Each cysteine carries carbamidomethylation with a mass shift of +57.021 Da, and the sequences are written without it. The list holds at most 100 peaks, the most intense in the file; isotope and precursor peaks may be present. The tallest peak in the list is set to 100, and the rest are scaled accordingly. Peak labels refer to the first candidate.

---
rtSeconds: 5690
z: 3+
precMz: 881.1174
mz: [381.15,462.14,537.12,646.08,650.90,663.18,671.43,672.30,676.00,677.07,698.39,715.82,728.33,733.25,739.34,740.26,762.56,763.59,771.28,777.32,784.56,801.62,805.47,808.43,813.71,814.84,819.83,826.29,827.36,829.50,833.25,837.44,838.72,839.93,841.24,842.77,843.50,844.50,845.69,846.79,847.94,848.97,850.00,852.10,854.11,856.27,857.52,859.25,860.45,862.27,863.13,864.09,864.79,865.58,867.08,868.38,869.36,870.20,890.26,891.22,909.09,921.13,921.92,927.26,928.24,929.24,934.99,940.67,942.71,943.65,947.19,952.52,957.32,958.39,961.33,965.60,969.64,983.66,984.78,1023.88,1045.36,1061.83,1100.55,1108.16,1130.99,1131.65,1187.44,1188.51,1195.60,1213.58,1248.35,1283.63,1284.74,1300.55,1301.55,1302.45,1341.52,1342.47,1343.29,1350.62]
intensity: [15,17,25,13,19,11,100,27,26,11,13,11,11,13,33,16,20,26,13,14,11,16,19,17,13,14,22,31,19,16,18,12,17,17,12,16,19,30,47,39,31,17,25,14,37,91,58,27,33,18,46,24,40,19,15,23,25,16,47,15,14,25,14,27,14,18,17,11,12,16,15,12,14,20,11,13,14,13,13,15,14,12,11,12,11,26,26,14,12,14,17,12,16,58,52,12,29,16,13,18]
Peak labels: {"381.15": "y(3)", "537.12": "y(5)", "739.34": "y(7)", "826.29": "y(8)", "927.26": "y(9)", "1341.52": "y(13)", "671.43": "y(13)^2+", "842.77": "y(16)^2+", "934.99": "y(18)^2+", "957.32": "b(9)", "1187.44": "b(11)", "1300.55": "b(12)", "650.90": "b(12)^2+", "1130.99": "b(22)^2+", "462.14": "y(4)-18", "740.26": "y(7) 13C", "827.36": "y(8) 13C", "928.24": "y(9) 13C", "1188.51": "b(11) 13C", "1301.55": "b(12) 13C", "1342.47": "y(13) 13C"}
Best candidate: QFLLAAEAIDDIPFGITSN[Deamidated]SGVFSK
P(correct): 85%
PTMs: deamidation on N19; Chemical formula: C121H185N27O39; Cleavages seen: 9 of 24; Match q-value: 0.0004; Observed mass: 2640.330 Da; Order not fixed by the main ion series: Q1-E7, A8-I9, P13-I16, N19-S20, G21-V22, F23-K25

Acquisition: Proteins were subjected to digestion with trypsin. The fragments were produced by CID. Fragment m/z values are accurate only to about 0.5.